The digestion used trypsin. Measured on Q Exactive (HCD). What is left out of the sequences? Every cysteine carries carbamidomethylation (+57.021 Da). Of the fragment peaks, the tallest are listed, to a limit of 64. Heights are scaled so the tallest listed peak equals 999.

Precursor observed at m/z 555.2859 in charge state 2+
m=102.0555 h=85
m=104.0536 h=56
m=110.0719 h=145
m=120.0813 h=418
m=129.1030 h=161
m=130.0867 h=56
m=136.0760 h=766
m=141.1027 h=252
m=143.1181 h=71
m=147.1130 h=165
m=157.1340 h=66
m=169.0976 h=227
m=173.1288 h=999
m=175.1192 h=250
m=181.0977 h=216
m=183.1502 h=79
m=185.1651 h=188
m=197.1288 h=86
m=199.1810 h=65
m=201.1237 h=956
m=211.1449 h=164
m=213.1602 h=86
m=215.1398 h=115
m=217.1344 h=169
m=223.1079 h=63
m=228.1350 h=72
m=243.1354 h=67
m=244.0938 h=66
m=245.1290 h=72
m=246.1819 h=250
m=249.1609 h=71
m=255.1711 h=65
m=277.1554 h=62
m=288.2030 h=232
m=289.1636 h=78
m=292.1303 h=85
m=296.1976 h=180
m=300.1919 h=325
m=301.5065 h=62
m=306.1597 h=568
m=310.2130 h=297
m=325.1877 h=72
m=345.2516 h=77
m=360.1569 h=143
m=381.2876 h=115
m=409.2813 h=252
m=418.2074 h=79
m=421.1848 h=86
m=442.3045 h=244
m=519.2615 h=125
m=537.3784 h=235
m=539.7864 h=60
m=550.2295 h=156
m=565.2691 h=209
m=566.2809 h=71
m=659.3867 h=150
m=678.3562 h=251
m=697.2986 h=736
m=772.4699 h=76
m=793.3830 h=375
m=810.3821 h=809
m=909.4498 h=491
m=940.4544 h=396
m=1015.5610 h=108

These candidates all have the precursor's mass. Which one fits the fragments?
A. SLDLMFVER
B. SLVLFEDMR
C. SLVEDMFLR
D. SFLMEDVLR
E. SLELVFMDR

Candidate B. b and y ions matched to peaks: 3 for A, 9 for B, 6 for C, 2 for D and 4 for E.

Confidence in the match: firm, 99%
Assigned peaks:
| m/z | ion |
|---|---|
| 102.0555 | immonium E |
| 104.0536 | immonium M |
| 120.0813 | immonium F |
| 173.1288 | a2 |
| 175.1192 | y1 |
| 185.1651 | int(LV-CO) |
| 201.1237 | b2 |
| 213.1602 | int(LV) |
| 300.1919 | b3 |
| 306.1597 | y2 |
| 421.1848 | y3 |
| 550.2295 | y4 |
| 697.2986 | y5 |
| 810.3821 | y6 |
| 909.4498 | y7 |